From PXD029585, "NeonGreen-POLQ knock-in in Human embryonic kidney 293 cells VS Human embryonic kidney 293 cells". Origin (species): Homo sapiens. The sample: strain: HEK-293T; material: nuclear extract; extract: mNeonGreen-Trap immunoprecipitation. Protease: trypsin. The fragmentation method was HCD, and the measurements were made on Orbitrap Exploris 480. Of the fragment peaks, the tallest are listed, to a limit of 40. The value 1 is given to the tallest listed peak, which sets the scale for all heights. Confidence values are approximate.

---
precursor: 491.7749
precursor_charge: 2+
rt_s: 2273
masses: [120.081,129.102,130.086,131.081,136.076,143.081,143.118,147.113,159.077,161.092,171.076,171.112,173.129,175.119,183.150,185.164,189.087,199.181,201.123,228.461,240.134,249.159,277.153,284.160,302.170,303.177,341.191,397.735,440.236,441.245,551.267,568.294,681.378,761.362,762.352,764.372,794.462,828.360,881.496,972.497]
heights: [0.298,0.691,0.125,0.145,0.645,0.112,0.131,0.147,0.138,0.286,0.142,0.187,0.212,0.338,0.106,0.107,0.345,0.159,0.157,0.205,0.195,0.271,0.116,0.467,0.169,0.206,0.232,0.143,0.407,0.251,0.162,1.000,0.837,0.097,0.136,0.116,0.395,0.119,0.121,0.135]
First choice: STLIQHQR, fair / STIIQHQR, speculative
What each peak is (best match): 161.092: a_2+; 171.076: b_2-H2O+; 175.119: y_1+; 189.087: b_2+; 284.160: b_3-H2O+; 302.170: b_3+; 303.177: y_2+; 341.191: y_5++; 397.735: y_6++; 440.236: y_3+; 551.267: y_4-NH3+; 568.294: y_4+; 681.378: y_5+; 794.462: y_6+